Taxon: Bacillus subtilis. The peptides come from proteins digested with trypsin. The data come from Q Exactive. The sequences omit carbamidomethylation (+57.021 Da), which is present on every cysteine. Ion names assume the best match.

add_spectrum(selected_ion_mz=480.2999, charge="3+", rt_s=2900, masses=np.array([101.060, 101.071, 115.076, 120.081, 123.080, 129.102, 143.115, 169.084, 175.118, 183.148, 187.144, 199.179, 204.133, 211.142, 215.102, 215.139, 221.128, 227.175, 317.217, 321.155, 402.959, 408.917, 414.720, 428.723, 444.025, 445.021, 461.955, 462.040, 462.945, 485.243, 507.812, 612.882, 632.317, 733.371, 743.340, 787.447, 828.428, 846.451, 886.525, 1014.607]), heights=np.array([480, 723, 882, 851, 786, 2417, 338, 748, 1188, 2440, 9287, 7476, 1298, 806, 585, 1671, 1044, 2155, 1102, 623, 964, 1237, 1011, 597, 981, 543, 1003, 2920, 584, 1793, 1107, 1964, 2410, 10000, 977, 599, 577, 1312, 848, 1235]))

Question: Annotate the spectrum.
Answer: y1-H2O = 129.10 | a2 = 187.14 | y2 = 204.13 | b2 = 215.14 | y3 = 317.22 | y9 2+ = 507.81 | y11 2+ = 612.88 | y7 = 787.45 | y8 = 886.53 | y9 = 1014.61

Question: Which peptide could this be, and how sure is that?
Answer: TLPIKVEEIVLGK
How sure: confident

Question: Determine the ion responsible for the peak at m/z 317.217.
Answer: mz=317.217; ion=y3; description=the last 3 residues (LGK), charge 1+

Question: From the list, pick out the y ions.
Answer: y2, y3, y7, y8, y9 and y11.